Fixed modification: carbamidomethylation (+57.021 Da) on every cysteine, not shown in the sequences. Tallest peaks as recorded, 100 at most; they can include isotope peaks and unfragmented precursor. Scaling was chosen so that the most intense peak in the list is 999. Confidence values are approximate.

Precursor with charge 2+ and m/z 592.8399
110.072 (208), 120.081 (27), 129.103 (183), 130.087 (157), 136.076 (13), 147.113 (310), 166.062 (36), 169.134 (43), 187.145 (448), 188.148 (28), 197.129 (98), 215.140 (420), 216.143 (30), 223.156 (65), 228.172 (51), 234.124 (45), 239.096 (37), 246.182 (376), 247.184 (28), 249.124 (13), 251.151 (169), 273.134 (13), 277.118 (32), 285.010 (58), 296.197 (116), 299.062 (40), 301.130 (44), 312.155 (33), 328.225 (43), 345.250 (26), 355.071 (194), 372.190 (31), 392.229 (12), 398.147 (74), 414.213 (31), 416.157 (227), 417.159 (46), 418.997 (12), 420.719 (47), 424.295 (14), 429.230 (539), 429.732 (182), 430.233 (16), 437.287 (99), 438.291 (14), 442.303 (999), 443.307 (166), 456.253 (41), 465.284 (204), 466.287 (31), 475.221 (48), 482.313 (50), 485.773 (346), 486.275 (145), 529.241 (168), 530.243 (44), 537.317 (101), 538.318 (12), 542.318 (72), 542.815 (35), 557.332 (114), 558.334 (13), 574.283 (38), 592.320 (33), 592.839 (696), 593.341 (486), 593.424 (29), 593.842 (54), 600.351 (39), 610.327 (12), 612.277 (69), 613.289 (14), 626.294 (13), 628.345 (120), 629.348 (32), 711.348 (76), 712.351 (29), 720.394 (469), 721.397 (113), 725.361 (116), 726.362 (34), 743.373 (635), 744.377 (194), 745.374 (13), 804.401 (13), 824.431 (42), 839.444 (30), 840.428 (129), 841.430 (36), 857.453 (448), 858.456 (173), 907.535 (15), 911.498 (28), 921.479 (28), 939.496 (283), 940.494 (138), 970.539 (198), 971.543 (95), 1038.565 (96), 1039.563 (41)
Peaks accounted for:
* 110.072 = H immonium
* 129.103 = y1-H2O
* 130.087 = y1-NH3
* 136.076 = Y immonium
* 147.113 = y1
* 187.145 = a2
* 188.148 = a2 isotope
* 197.129 = b2-H2O
* 215.140 = b2
* 216.143 = b2 isotope
* 223.156 = internal LH-CO
* 228.172 = y2-H2O
* 246.182 = y2
* 247.184 = y2 isotope
* 251.151 = internal LH
* 273.134 = internal HY-CO
* 296.197 = internal PVV
* 301.130 = internal HY
* 312.155 = internal DPV
* 328.225 = b3
* 345.250 = y3
* 372.190 = b6++
* 414.213 = internal LHY
* 416.157 = internal HYD
* 417.159 = internal HYD isotope
* 420.719 = b7++
* 424.295 = y4-H2O
* 429.230 = y7++
* 429.732 = y7++ isotope
* 430.233 = y7++ 2nd isotope
* 437.287 = a4
* 438.291 = a4 isotope
* 442.303 = y4
* 443.307 = y4 isotope
* 465.284 = b4
* 466.287 = b4 isotope
* 475.221 = internal YDPV
* 485.773 = y8++
* 486.275 = y8++ isotope
* 529.241 = internal LHYD
* 530.243 = internal LHYD isotope
* 542.318 = y9++
* 542.815 = y9++ isotope
* 557.332 = y5
* 558.334 = y5 isotope
* 592.839 = parent++
* 593.341 = parent++ isotope
* 593.842 = parent++ 2nd isotope
* 600.351 = a5
* 628.345 = b5
* 629.348 = b5 isotope
* 720.394 = y6
* 721.397 = y6 isotope
* 725.361 = b6-H2O
* 726.362 = b6-H2O isotope
* 743.373 = b6
* 744.377 = b6 isotope
* 745.374 = b6 2nd isotope
* 839.444 = y7-H2O
* 840.428 = b7
* 841.430 = b7 isotope
* 857.453 = y7
* 858.456 = y7 isotope
* 911.498 = a8
* 921.479 = b8-H2O
* 939.496 = b8
* 940.494 = b8 isotope
* 970.539 = y8
* 971.543 = y8 isotope
* 1038.565 = b9
* 1039.563 = b9 isotope
Best match: TLLHYDPVVK, firm, 99%
Mods: none
Elemental formula: C56H89N13O15
Error: +4.3 ppm
Intensity explained: 90%
Bond coverage: 9 of 9
From protein: Large ribosomal subunit protein bL33m (MRPL33, O75394)
Location: 42-51

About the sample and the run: The sample under study is from Homo sapiens. The peptide ions were fragmented by HCD.